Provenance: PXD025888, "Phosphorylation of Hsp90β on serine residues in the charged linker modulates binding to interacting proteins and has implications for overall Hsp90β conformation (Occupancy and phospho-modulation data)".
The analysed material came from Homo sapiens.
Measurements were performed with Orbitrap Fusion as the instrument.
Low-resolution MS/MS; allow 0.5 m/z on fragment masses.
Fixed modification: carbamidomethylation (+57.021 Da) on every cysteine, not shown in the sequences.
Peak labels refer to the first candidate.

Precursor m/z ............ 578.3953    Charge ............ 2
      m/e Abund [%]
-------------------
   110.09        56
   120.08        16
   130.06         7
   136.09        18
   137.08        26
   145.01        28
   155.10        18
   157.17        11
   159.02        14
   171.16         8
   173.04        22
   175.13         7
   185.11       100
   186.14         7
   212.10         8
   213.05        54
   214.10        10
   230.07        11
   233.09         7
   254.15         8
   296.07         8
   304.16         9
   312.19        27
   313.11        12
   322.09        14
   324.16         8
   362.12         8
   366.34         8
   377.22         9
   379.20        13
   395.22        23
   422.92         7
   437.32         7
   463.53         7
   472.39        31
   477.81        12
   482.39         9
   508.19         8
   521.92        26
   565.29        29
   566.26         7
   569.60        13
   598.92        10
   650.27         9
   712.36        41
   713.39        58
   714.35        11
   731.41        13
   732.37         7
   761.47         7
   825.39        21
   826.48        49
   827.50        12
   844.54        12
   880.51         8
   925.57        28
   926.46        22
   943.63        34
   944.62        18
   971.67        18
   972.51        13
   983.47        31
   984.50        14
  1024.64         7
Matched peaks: 395.22 y3 +PIR(+10), 731.41 y6 +GIR(+10), 366.34 y6²⁺, 844.54 y7 +L, 422.92 y7²⁺, 943.63 y8 +V, 472.39 y8²⁺, 521.92 y9²⁺ +V, 213.05 b2 +LV, 312.19 b3 +V, 482.39 b5 +LG, 761.47 b7 +IR(+10), 971.67 b9 +PI, 377.22 y3-H2O, 1024.64 y9-H2O, 185.11 y1 or a2, 569.60 prec-H2O²⁺, 732.37 y6+i, 944.62 y8+i, 972.51 b9+i
Shortlist:
1) LVVLGIR(+10)PIR(+10) (prob. 99%)
Elemental formula: C41[13C]12H98N8[15N]8O11
Monoisotopic mass: 1154.7766 Da
Intensity explained: 37%
Bonds covered: 7 of 9
From protein: Regulator of nonsense transcripts 1 (UPF1, Q92900)
Location: 699-708
Organism: Homo sapiens
Precursor neutral mass: 1154.776 Da
Residues whose order the peaks leave open: I6-R7, P8-I9